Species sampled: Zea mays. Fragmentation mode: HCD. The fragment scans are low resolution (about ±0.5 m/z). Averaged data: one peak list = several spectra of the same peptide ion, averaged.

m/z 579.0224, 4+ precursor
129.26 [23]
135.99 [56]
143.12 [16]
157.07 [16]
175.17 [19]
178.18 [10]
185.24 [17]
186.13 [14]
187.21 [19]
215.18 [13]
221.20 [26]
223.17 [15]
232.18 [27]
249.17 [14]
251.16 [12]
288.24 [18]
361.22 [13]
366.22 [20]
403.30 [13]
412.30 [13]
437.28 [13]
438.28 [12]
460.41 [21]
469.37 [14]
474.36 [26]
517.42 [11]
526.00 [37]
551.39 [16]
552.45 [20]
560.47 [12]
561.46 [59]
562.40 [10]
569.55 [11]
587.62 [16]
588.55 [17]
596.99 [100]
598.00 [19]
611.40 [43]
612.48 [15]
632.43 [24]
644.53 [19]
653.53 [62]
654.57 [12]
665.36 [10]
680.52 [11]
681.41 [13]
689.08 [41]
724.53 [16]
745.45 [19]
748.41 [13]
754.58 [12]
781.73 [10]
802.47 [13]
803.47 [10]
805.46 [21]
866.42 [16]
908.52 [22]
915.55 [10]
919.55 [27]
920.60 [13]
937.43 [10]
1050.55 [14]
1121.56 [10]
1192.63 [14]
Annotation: y1 = 175.17; y2 = 232.18; y3 = 361.22; y4 = 474.36; y5 = 611.40; y6 = 748.41; y7 = 805.46; y7^2+ = 403.30; y8 = 919.55; y9 = 1050.55; y9^2+ = 526.00; y12^2+ = 653.53; y14^2+ = 724.53; b2 = 251.16; b3 = 366.22; b8 = 866.42; b9 = 937.43; b11^2+ = 561.46; b13^2+ = 632.43; y2-NH3 = 215.18; a2 = 223.17; a4 = 437.28; y11^2+ or b12^2+ = 596.99; y10 or b11 = 1121.56; y11 or b12 = 1192.63; immonium Y = 135.99; y5 isotope = 612.48
Likeliest peptide: YSDVSQAN[+0.9840]AAIAAMNGHHLEGR - 70%; else YSDVSQ[+0.9840]ANAAIAAMNGHHLEGR - 30%
The doubt is over which residue is modified.